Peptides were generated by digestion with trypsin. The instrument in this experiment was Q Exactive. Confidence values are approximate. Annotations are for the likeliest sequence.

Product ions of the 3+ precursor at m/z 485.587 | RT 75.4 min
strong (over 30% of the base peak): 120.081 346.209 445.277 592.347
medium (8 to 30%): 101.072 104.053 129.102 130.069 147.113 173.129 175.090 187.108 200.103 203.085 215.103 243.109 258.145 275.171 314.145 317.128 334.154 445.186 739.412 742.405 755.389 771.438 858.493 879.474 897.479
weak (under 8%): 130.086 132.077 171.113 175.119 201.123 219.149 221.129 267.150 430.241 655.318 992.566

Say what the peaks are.
147.113: y1 +K
275.171: y2 +Q
346.209: y3 +A
445.277: y4 +V
592.347: y5 +F
739.412: y6 +F
897.479: y8 +GT
203.085: b2 +MA
317.128: b3 +N
445.186: b4 +Q
129.102: y1-H2O
130.086: y1-NH3
258.145: y2-NH3
879.474: y8-H2O
992.566: y9-H2O
175.090: a2
171.113: internal IG
200.103: internal AQ
243.109: internal NQ
314.145: internal ANQ
101.072: Q immonium
104.053: M immonium
120.081: F immonium

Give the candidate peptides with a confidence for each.
MANQIGTFFVAQK
Certainty: 99%

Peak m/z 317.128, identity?
The m/z 317.128 peak is b3, meaning the first 3 residues (MAN), charge 1+.